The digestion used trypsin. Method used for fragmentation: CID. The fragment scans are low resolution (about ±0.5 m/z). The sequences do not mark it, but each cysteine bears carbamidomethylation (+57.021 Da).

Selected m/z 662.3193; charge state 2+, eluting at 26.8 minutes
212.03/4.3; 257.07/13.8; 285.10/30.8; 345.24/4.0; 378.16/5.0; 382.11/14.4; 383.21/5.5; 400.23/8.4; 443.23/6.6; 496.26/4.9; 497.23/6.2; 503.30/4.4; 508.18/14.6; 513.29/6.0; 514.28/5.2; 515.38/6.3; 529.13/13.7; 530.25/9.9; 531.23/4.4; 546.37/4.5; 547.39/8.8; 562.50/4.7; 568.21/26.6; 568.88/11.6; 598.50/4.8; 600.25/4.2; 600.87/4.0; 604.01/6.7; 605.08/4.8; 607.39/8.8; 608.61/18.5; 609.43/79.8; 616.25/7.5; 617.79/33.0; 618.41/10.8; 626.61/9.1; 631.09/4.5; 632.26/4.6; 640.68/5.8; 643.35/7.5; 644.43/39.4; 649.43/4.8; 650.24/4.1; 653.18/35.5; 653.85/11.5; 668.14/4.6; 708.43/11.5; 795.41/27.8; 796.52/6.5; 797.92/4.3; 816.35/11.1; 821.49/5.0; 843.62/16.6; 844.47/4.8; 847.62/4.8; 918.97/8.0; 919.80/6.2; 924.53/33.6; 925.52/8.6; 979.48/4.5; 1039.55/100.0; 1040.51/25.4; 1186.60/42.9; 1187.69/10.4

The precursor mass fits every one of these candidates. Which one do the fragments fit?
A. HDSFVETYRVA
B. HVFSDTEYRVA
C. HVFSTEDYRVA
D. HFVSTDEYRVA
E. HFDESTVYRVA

Answer: E, HFDESTVYRVA. How many b and y ions match? 8 for A, 7 for B, 7 for C, 9 for D and 16 for E.

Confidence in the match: high, 99%
Ions assigned: y3 +RVA (345.24) | y4 +Y (508.18) | y5 +V (607.39) | y6 +T (708.43) | y7 +S (795.41) | y8 +E (924.53) | y9 +D (1039.55) | y10 +F (1186.60) | b2 +HF (285.10) | b3 +D (400.23) | b4 +E (529.13) | b5 +S (616.25) | b7 +TV (816.35) | b8 +Y (979.48) | b9(2+) +R (568.21) | b10(2+) +V (617.79) | b3-H2O (382.11) | a2 (257.07) | precursor-H2O(2+) (653.18) | y7 M+1 (796.52) | y8 M+1 (925.52) | y9 M+1 (1040.51) | y10 M+1 (1187.69)